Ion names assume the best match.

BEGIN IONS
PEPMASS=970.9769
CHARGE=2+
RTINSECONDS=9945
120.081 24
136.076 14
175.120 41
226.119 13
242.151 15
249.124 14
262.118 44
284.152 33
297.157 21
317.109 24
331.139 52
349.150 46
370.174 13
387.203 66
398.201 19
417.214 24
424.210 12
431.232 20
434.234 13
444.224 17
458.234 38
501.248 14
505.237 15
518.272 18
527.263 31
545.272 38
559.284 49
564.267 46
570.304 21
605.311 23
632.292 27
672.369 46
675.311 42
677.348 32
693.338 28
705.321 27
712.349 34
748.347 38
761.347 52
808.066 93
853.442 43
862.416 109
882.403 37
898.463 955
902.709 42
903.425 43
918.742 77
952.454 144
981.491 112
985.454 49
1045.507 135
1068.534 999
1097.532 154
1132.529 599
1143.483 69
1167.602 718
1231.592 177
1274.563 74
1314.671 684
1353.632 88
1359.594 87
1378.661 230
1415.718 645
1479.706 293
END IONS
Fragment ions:
y1 +R 175.120
y3 +PD 387.203
y4 +A 458.234
y5 +T 559.284
y6 +L 672.369
y8 +PE 898.463
y9 +M[+15.9949] 1045.507
y10 +S 1132.529
y11 +V 1231.592
y12 +F 1378.661
y13 +T 1479.706
b2 +FN 262.118
b3 +S 349.150
y3-17 370.174
y10-64 1068.534
y11-64 1167.602
y12-64 1314.671
y13-64 1415.718
b3-18 331.139
b4-18 444.224
b5-18 545.272
imm(F) 120.081
Sequences that fit: {"FNSLTFVSM[+15.9949]PELTAPDR": "near certain"}
Mods: oxidation on M9
Calculated monoisotopic mass: 1939.9350 Da
Mass error: +2.2 ppm
Measured neutral mass: 1939.939 Da
Order not fixed by the main ion series: F1-N2, P10-E11, P15-D16

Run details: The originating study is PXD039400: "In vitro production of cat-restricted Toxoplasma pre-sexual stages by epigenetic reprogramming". The study covers Homo sapiens and Toxoplasma gondii RH. The study tests whether the transcription factors AP2XII-1 and AP2XI-2 repress merozoite genes in Toxoplasma tachyzoites. Human fibroblasts were infected with an RH strain in which both factors carry auxin-inducible degrons. The cells were treated with indole-3-acetic acid for 24, 32 or 48 h or mock-treated, and whole-proteome changes were measured in three biological replicates per condition. Conditions of this sample: strain: RH AP2XII-1 mAID / AP2XI-2 mAID; material: infected human foreskin fibroblast cells; genotype: AP2XII-1 and AP2XI-2 conditional double knockdown (auxin-inducible degron); treatment: indole-3-acetic acid (AP2 depletion); time: 48 h; medium: DMEM with 10% fetal bovine serum. Peptides were produced with trypsin as the protease. The measurements were made on Q Exactive HF.